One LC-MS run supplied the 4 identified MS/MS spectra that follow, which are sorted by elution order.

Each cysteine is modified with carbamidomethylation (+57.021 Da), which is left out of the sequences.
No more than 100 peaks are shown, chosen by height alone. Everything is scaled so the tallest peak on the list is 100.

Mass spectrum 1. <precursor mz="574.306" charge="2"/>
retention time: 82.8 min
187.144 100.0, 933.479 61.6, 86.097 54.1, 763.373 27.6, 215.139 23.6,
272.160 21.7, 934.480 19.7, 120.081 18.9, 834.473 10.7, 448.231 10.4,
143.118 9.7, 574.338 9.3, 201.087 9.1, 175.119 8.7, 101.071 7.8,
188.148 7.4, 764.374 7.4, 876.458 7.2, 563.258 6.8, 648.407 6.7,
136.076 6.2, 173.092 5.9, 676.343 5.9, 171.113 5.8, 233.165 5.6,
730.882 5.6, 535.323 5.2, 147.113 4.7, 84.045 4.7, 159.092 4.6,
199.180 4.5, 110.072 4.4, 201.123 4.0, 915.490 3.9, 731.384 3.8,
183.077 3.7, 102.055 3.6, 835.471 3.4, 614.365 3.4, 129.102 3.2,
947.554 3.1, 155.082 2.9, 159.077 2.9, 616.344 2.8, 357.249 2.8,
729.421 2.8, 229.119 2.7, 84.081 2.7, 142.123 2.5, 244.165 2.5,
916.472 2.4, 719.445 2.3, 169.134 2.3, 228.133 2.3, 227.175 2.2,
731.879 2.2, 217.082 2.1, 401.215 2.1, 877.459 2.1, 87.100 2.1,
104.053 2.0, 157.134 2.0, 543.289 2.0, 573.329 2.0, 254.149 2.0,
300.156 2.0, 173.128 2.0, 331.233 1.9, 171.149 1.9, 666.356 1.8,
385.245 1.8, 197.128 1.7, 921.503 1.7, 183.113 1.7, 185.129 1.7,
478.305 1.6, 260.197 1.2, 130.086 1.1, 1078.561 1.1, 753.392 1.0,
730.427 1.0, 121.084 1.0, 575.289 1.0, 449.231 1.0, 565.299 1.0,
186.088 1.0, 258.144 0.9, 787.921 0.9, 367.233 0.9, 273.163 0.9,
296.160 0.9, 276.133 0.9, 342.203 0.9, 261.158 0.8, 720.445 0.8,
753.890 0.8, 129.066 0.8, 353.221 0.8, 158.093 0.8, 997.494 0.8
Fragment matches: 175.119: y1+ +R, 448.231: y3+ +WS, 563.258: y4+ +D, 676.343: y5+ +L, 763.373: y6+ +S, 876.458: y7+ +L, 933.479: y8+ +G, 215.139: b2+ +TL, 272.160: b3+ +G, 385.245: b4+ +L, 158.093: y1-NH3+, 197.128: b2-H2O+, 254.149: b3-H2O+, 367.233: b4-H2O+, 187.144: a2+, 244.165: a3+, 357.249: a4+, 565.299: precursor-H2O++, 143.118: internal-LG-CO, 171.113: internal-LG, 173.128: internal-LS-CO, 183.113: internal-LS-H2O, 201.123: internal-LS, 229.119: internal-LD, 258.144: internal-GLS, 86.097: Imm-L/I, 159.092: Imm-W, 87.100: Imm-L/I iso1, 188.148: a2+ iso1, 273.163: b3+ iso1, 449.231: y3+ iso1, 764.374: y6+ iso1, 877.459: y7+ iso1, 934.480: y8+ iso1
Candidate: TLGLSLDWSR
Estimated probability: 0.99
Molecular formula: C51H82N14O16
Monoisotopic mass: 1146.6033 Da
Bond coverage: 7 of 9
Precursor neutral mass: 1146.597 Da
Residues the ladder does not order: T1-L2, W8-S9

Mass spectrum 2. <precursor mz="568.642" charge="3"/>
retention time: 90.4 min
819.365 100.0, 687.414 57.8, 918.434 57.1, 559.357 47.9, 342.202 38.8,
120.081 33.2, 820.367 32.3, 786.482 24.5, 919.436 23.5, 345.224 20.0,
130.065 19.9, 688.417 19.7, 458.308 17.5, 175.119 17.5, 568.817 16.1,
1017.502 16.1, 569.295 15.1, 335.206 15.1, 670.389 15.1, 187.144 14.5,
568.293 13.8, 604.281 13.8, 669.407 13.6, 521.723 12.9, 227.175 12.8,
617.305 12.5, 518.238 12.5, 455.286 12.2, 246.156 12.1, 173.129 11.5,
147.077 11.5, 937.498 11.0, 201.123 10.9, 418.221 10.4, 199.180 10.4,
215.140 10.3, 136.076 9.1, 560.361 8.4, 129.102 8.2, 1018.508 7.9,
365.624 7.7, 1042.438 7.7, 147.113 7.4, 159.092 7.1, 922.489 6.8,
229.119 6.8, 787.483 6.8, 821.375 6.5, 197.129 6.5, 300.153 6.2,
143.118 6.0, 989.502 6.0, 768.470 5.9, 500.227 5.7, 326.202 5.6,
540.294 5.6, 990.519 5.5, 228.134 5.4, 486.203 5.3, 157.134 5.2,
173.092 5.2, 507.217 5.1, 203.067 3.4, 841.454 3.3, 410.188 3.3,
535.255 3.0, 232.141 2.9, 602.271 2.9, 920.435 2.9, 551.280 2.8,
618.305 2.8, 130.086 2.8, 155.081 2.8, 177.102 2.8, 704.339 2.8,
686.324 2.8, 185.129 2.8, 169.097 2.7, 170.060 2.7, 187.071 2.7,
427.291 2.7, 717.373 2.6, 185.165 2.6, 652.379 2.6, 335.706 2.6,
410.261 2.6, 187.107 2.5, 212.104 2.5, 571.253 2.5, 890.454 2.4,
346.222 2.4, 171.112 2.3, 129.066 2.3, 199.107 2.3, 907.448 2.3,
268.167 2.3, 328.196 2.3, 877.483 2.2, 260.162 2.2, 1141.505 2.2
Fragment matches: 175.119: y1+ +R, 246.156: y2+ +A, 345.224: y3+ +V, 458.308: y4+ +L, 559.357: y5+ +T, 687.414: y6+ +Q, 786.482: y7+ +V, 518.238: b4+, 617.305: b5+ +V, 704.339: b6+ +S, 819.365: b7+ +D, 410.188: b7++, 918.434: b8+ +V, 1017.502: b9+ +V, 328.196: y3-NH3+, 669.407: y6-H2O+, 670.389: y6-NH3+, 335.206: y6-H2O++, 768.470: y7-H2O+, 500.227: b4-H2O+, 300.153: b5-H2O++, 686.324: b6-H2O+, 989.502: a9+, 143.118: internal-VA-CO, 169.097: internal-VS-H2O, 171.112: internal-VA, 173.129: internal-TV-CO, 187.107: internal-VS, 187.144: internal-TL-CO, 197.129: internal-TL-H2O, 201.123: internal-TV, 203.067: internal-SD, 215.140: internal-TL, 228.134: internal-VQ, 335.706: y6-H2O++ iso1, 560.361: y5+ iso1, 618.305: b5+ iso1, 688.417: y6+ iso1, 787.483: y7+ iso1, 820.367: b7+ iso1, 821.375: b7+ iso2, 919.436: b8+ iso1, 920.435: b8+ iso2, 1018.508: b9+ iso1
Candidate: REMTVSDVVQTLVAR
Estimated probability: 0.99
Molecular formula: C71H126N22O24S
Monoisotopic mass: 1702.9036 Da
Bond coverage: 11 of 14
Precursor neutral mass: 1702.904 Da
Residues the ladder does not order: R1-T4

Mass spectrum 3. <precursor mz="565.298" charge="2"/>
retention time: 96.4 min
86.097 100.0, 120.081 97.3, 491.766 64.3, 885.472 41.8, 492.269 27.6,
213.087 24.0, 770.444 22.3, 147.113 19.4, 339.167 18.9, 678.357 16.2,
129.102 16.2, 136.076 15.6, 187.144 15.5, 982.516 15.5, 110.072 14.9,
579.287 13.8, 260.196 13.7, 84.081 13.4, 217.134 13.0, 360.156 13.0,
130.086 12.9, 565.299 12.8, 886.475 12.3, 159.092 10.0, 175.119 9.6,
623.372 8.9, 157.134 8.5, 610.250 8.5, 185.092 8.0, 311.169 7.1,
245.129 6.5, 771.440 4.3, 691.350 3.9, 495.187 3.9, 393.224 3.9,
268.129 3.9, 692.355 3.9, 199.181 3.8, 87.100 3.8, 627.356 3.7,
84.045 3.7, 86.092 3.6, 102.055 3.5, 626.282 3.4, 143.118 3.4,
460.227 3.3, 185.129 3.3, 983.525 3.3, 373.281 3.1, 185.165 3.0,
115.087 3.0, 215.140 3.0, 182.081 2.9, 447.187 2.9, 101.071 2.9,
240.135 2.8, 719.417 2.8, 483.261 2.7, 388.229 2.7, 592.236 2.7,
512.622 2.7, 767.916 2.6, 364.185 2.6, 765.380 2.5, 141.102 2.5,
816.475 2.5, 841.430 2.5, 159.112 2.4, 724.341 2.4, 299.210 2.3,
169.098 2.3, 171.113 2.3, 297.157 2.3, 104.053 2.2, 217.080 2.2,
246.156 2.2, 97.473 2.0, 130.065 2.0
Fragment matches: 147.113: y1+ +K, 260.196: y2+ +L, 373.281: y3+ +I, 623.372: y5+ +SY, 770.444: y6+ +F, 885.472: y7+ +D, 982.516: y8+ +P, 491.766: y8++, 245.129: b2+ +FP, 360.156: b3+ +D, 129.102: y1-H2O+, 130.086: y1-NH3+, 217.134: a2+, 565.299: precursor++, 185.092: internal-PD-CO, 213.087: internal-PD, 364.185: internal-SYI, 447.187: internal-PDFS, 610.250: internal-PDFSY, 84.081: Imm-K-NH3, 86.097: Imm-L/I, 120.081: Imm-F, 136.076: Imm-Y, 87.100: Imm-L/I iso1, 492.269: y8++ iso1, 771.440: y6+ iso1, 886.475: y7+ iso1, 983.525: y8+ iso1
Candidate: FPDFSYILK
Estimated probability: 0.99
Molecular formula: C57H80N10O14
Monoisotopic mass: 1128.5855 Da
Bond coverage: 7 of 8
Precursor neutral mass: 1128.581 Da
Residues the ladder does not order: S5-Y6

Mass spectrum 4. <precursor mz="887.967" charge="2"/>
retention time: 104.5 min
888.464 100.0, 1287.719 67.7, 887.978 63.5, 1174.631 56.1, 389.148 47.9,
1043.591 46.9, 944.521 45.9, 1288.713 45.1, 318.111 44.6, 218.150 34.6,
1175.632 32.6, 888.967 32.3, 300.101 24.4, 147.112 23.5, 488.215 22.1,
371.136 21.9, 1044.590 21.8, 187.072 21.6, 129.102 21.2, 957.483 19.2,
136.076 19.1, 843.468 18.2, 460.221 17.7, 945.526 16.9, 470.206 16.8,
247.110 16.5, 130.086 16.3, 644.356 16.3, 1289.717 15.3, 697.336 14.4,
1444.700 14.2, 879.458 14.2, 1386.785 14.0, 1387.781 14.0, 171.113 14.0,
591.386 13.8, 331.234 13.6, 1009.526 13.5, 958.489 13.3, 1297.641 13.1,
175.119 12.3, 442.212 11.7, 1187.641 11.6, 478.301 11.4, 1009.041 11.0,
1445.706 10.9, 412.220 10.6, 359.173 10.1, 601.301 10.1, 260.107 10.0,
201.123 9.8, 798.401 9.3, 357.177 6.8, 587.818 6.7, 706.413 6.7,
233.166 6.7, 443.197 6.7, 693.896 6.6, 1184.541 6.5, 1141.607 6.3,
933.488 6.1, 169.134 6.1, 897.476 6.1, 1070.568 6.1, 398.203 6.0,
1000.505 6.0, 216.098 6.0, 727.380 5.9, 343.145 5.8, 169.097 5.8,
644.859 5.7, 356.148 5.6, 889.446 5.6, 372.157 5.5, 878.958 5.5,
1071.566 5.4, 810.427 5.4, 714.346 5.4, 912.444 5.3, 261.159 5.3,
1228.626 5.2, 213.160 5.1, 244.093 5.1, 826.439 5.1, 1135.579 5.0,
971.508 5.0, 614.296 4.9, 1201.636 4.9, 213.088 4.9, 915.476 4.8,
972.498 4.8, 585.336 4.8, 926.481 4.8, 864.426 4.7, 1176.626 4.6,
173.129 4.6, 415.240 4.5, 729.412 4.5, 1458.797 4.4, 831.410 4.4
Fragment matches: 147.112: y1+ +K, 218.150: y2+ +A, 331.234: y3+ +L, 478.301: y4+ +F, 591.386: y5+ +L, 706.413: y6+ +D, 843.468: y7+ +H, 944.521: y8+ +T, 1043.591: y9+ +V, 1174.631: y10+ +M, 587.818: y10++, 1287.719: y11+ +L, 644.356: y11++, 1386.785: y12+ +V, 693.896: y12++, 729.412: y13++ +A, 187.072: b2+ +EG, 318.111: b3+ +M, 389.148: b4+ +A, 488.215: b5+ +V, 601.301: b6+ +L, 831.410: b8+ +MV, 1184.541: b11+ +THD, 1297.641: b12+ +L, 1444.700: b13+ +F, 129.102: y1-H2O+, 130.086: y1-NH3+, 201.123: y2-NH3+, 826.439: y7-NH3+, 300.101: b3-H2O+, 371.136: b4-H2O+, 470.206: b5-H2O+, 460.221: a5+, 878.958: precursor-H2O++, 879.458: precursor-NH3++, 171.113: internal-AV, 213.160: internal-VL, 233.166: internal-LF-CO, 260.107: internal-GMA, 261.159: internal-LF, 359.173: internal-GMAV, 415.240: internal-MAVL, 644.859: y11++ iso1, 945.526: y8+ iso1, 1044.590: y9+ iso1, 1175.632: y10+ iso1, 1176.626: y10+ iso2, 1288.713: y11+ iso1, 1289.717: y11+ iso2, 1387.781: y12+ iso1, 1445.706: b13+ iso1
Candidate: EGMAVLMVTHDLFLAK
Estimated probability: 0.99
Molecular formula: C80H131N19O22S2
Monoisotopic mass: 1773.9157 Da
Bond coverage: 14 of 15
Protein: ABC transporter ATP-binding protein (F7D13_08475, A0ABX6EHF4)
Precursor neutral mass: 1773.919 Da
Residues the ladder does not order: E1-G2

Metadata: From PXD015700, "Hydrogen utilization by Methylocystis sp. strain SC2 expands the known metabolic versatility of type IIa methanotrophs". Biological source: Methylocystis hydrogenophila. Experimental condition: strain: SC2; material: cells. Digestion enzyme: trypsin. These spectra were measured on Q Exactive.